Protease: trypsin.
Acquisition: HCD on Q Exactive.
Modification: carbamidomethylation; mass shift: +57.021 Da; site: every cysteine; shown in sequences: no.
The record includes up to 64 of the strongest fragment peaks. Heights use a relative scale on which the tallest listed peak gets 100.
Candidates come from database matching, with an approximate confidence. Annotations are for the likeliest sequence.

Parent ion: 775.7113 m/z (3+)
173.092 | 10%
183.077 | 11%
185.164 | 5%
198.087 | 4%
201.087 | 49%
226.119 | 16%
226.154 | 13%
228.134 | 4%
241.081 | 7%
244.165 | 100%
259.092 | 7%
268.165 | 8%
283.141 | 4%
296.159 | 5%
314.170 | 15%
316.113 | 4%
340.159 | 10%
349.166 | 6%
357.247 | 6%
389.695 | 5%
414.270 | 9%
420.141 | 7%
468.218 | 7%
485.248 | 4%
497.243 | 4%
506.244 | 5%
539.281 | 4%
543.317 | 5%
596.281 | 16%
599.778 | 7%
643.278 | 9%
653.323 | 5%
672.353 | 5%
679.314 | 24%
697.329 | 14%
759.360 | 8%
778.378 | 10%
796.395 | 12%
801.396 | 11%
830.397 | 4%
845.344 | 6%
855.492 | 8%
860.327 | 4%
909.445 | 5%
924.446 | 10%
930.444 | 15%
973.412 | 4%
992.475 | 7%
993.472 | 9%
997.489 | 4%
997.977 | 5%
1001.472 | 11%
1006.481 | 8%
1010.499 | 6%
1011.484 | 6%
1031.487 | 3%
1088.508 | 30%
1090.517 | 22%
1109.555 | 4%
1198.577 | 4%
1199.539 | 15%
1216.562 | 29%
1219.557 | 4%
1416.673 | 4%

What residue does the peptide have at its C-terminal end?
Lysine [K].

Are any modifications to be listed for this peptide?
No, none to report.

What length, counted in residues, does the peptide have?
Number of residues: 23.

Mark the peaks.
173.092 a2+; 183.077 b2-H2O+; 201.087 b2+; 226.119 internal PQ; 226.154 y2-H2O+; 228.134 internal VQ; 241.081 internal EE-H2O; 244.165 y2+; 259.092 internal EE; 268.165 internal GIP; 283.141 internal PQG; 296.159 b3-H2O+; 314.170 b3+; 316.113 internal EEG; 340.159 internal PQGG; 357.247 y3+; 414.270 y4+; 468.218 internal PQGGGA; 539.281 b5+; 543.317 y5+; 599.778 y11-H2O++; 653.323 b7+; 672.353 y6+; 801.396 y7+; 909.445 b10+; 930.444 y8+; 992.475 b11-H2O+; 993.472 b11-NH3+; 997.977 y20-NH3++; 1001.472 y9+; 1006.481 y20++; 1010.499 b11+; 1088.508 y10+; 1109.555 b12+; 1199.539 y11-NH3+; 1216.562 y11+; 1416.673 y13+

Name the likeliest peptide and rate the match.
EAIPQGGGAQTVQSAEEEEGIPK
Confidence: high, 99%

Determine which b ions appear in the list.
b2, b3, b5, b7, b10, b11 and b12.